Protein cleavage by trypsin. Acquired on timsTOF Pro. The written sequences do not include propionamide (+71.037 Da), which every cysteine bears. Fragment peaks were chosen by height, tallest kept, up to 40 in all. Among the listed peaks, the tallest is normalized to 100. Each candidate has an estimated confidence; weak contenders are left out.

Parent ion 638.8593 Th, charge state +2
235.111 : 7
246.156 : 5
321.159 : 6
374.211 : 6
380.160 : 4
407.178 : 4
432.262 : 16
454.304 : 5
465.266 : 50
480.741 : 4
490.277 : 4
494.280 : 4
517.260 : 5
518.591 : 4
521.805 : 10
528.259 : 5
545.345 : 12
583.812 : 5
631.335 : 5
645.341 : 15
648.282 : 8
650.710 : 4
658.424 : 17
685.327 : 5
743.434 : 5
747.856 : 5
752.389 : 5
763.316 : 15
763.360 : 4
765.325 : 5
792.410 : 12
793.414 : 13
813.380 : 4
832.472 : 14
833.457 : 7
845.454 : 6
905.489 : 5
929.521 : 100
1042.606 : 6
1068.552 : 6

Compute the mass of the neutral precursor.
Subtract 1.00728 from the m/z and multiply the result by 2: 1275.704 Da.

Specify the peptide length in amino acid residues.
Its length is 11 residues.

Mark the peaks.
432.262 [y4], 545.345 [y5], 658.424 [y6], 832.472 [y7], 929.521 [y8], 465.266 [y8++], 1042.606 [y9], 521.805 [y9++], 235.111 [b2], 845.454 [b7]

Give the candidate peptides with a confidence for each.
YAIPCLIGISR
Assignment confidence: very strong, 99%

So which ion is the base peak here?
Assignment for m/z 929.521: y8, i.e. the last 8 residues (PCLIGISR), charge 1+.